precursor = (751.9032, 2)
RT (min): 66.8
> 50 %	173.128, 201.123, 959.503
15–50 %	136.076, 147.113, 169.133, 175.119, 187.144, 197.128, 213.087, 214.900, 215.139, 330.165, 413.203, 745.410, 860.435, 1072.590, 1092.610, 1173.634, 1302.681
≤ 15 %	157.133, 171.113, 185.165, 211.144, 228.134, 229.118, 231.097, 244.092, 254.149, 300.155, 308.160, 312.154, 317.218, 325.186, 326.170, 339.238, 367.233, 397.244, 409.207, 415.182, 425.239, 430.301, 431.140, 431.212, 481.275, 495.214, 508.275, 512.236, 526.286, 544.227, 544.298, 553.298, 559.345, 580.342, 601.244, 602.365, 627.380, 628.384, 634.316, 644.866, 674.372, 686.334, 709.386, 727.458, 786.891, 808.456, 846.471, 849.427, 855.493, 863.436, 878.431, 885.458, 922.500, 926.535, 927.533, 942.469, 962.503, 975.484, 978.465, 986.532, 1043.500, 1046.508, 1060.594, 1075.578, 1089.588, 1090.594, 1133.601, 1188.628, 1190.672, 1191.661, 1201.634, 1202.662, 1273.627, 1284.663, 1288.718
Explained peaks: 147.113 y1; 317.218 y3; 430.301 y4; 559.345 y5; 674.372 y6; 745.410 y7; 860.435 y8; 959.503 y9; 1072.590 y10; 1173.634 y11; 1302.681 y12; 201.123 b2; 330.165 b3; 431.212 b4; 544.298 b5; 942.469 y9-NH3; 1284.663 y12-H2O; 312.154 b3-H2O; 413.203 b4-H2O; 526.286 b5-H2O; 173.128 a2; 171.113 int. LG; 187.144 int. TI-CO; 197.128 int. TI-H2O; 213.087 int. Q(+0.98)T-H2O; 215.139 int. TI; 229.118 int. VQ(+0.98); 231.097 int. Q(+0.98)T; 300.155 int. ELG; 415.182 int. DELG; 431.140 int. DADE
Possible identities:
* TVQ(+0.98)TIVDADELGIK | almost certain, 99%
Modified residues: deamidation on Q3
Molecular formula: C65H111N15O25
Monoisotopic mass: 1501.7876 Da
Mass error: +2.9 ppm
Share of listed intensity explained: 61%
Backbone bonds with an ion: 11 of 13
Stretches of unproven order: T1-V2, G12-I13

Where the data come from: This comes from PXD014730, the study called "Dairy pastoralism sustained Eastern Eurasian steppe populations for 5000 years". Recorded for this sample: organism: Homo sapiens (ancient); material: dental calculus; extract: demineralized, SP3 protein extraction. The enzyme used for digestion was trypsin. What were the spectra measured on? Q Exactive.